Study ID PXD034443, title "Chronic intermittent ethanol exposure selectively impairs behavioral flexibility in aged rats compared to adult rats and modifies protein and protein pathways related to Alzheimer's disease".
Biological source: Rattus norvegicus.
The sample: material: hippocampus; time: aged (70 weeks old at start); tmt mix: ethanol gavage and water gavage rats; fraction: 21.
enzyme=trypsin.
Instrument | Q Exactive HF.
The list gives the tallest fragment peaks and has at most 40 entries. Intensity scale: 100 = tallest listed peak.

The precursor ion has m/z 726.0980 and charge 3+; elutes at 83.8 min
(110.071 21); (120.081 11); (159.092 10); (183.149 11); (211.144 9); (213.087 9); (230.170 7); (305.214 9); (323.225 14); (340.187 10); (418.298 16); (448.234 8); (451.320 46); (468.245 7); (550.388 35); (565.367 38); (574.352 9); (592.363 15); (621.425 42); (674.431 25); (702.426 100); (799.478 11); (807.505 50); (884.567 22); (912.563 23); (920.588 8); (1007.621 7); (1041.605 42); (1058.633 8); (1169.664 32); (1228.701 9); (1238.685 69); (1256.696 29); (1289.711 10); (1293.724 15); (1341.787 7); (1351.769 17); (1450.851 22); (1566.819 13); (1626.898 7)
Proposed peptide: (tmtpro)-LFHPLEQSIWAVK(tmtpro) (99%)
Mass error: +0.9 ppm
Intensity explained: 84%
Cleavages seen: 12 of 12
Protein match: Oxysterol-binding protein (Osbpl8, A0A0G2JXN8)
Taxon: Rattus norvegicus
Observed mass: 2175.272 Da
Order taken from the database: none
Peak assignments: b3 (702.426), b8-18 (1238.685), y4 (807.505), y1 (451.320), b6 (1041.605), y3 (621.425), b2 (565.367), y2 (550.388), b7 (1169.664), b8 (1256.696), a3 (674.431), b5 (912.563), a5 (884.567), immonium H (110.071), b9-18 (1351.769), b1 (418.298), PL-28 internal (183.149), immonium F (120.081), b4 (799.478), PLE internal (340.187), immonium W (159.092), whole tag (305.214), PL internal (211.144), a8 (1228.701), y5 (920.588), y6 (1007.621), b11 (1626.898), PLEQ internal (468.245)